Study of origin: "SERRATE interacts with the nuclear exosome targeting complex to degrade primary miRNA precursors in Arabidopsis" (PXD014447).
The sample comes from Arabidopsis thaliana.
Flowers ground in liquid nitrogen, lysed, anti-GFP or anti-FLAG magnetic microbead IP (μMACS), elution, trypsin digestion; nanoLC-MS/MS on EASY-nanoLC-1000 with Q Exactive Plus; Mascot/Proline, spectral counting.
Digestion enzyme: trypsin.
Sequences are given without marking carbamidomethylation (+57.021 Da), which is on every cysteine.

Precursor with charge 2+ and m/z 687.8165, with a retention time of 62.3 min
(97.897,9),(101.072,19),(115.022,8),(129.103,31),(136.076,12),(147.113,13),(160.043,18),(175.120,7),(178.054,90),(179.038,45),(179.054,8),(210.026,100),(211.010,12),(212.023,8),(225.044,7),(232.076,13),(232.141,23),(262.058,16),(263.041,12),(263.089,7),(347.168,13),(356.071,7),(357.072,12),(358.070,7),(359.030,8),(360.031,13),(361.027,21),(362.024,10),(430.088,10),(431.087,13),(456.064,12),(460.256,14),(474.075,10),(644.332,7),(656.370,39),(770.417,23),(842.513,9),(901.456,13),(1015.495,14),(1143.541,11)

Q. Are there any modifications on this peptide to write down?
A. None.

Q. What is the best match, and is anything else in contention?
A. ACQNMNPVIDGR
Assignment confidence: very strong, 99%

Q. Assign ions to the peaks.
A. 101.072 = immonium Q; 175.120 = y1; 232.076 = b2; 232.141 = y2; 347.168 = y3; 460.256 = y4; 656.370 = y6; 770.417 = y7; 901.456 = y8; 1015.495 = y9; 1143.541 = y10

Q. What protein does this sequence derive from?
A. (thale cress) hypothetical protein (AT9943_LOCUS9643, A0A7G2EGT9), residues 79 to 90; the same sequence is also encoded elsewhere (other genes: 2).

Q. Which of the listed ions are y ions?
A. y1, y2, y3, y4, y6, y7, y8, y9 and y10.

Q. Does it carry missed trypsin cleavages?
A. There are none.